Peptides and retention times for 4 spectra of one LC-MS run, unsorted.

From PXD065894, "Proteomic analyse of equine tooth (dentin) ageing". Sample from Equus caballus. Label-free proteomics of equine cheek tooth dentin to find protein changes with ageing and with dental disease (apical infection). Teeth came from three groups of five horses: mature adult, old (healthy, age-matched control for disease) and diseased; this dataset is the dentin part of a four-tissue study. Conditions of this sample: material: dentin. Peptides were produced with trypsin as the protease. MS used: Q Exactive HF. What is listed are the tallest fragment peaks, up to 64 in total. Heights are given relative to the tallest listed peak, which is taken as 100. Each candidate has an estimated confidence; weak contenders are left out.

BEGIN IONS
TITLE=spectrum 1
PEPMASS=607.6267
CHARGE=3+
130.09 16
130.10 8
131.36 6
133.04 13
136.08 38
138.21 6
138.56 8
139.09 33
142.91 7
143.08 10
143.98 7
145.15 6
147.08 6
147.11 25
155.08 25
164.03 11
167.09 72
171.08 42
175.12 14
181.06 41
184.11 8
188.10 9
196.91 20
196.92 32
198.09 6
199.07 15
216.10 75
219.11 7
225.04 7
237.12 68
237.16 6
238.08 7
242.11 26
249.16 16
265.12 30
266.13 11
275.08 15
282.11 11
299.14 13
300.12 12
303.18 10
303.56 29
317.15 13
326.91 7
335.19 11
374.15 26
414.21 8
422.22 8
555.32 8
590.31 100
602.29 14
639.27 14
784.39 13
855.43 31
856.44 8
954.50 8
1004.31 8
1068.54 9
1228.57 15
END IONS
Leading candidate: SQTYIC[+57.0215]NVAH[+57.0215]PASSTK 0.90
Marked peaks:
  130.09 y1-NH3
  133.04 imm C(cam)
  136.08 imm Y
  147.11 y1
  188.10 a2
  198.09 b2-H2O
  199.07 b2-NH3
  216.10 b2
  299.14 b3-H2O
  300.12 b3-NH3
  317.15 b3
  335.19 y3
  374.15 int(C[+57.0215]NV)
  422.22 y4
  590.31 y6
  784.39 y7
  855.43 y8
  954.50 y9
  1068.54 y10
  1228.57 y11
RT (min): 30.3

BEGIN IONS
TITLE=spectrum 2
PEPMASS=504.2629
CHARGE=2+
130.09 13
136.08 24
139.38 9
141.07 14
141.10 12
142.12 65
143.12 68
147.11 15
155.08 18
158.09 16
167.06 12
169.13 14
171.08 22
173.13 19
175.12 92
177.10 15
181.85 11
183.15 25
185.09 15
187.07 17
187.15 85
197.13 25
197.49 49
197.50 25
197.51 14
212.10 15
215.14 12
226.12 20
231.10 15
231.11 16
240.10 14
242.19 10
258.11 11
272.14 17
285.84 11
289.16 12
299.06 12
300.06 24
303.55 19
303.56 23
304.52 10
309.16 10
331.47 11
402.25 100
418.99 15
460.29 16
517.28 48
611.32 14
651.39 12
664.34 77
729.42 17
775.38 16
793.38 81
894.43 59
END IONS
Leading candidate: ITEFDLNR 0.99
Marked peaks:
  158.09 y1-NH3
  175.12 y1
  187.15 a2
  197.13 b2-H2O
  215.14 b2
  231.10 int(TE)
  272.14 y2-NH3
  289.16 y2
  402.25 y3
  517.28 y4
  664.34 y5
  775.38 y6-H2O
  793.38 y6
  894.43 y7
RT (min): 42.9

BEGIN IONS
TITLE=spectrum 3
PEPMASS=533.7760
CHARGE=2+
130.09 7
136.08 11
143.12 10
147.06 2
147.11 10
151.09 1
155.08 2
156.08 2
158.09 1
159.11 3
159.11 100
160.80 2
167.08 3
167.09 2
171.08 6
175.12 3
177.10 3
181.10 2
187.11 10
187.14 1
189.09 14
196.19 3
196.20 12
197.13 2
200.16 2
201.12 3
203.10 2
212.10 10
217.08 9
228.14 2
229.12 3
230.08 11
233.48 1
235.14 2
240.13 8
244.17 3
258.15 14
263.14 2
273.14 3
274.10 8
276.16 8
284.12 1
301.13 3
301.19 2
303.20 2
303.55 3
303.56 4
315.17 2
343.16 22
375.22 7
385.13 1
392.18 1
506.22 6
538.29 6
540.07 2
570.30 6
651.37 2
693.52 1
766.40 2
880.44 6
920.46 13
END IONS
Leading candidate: SVNDLYVQ[+0.9840]K 0.99
Marked peaks:
  130.09 y1-NH3
  136.08 imm Y
  147.11 y1
  159.11 a2
  187.11 b2
  201.12 int(DL-CO)
  229.12 int(DL)
  230.08 int(ND)
  235.14 int(YV-CO)
  258.15 y2-H2O
  263.14 int(YV)
  276.16 y2
  284.12 b3-NH3
  343.16 int(NDL)
  375.22 y3
  392.18 int(DLY)
  506.22 int(NDLY)
  538.29 y4
  651.37 y5
  766.40 y6
  880.44 y7
RT (min): 35.7

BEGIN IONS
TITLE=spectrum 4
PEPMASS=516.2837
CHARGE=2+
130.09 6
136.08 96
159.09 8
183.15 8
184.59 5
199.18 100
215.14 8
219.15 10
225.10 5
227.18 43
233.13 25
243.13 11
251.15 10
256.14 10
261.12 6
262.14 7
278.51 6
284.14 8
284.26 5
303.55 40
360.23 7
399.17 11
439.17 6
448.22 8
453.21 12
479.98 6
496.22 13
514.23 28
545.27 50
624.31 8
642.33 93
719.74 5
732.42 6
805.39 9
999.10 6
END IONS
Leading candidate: LLYPPWDK 0.99
Marked peaks:
  130.09 y1-NH3
  136.08 imm Y
  159.09 imm W
  199.18 a2
  227.18 b2
  233.13 int(YP-CO)
  256.14 int(PW-CO)
  261.12 int(YP)
  262.14 y2
  284.14 int(PW)
  399.17 int(PWD)
  448.22 y3
  496.22 int(PPWD)
  545.27 y4
  624.31 y5-H2O
  642.33 y5
  805.39 y6
RT (min): 55.3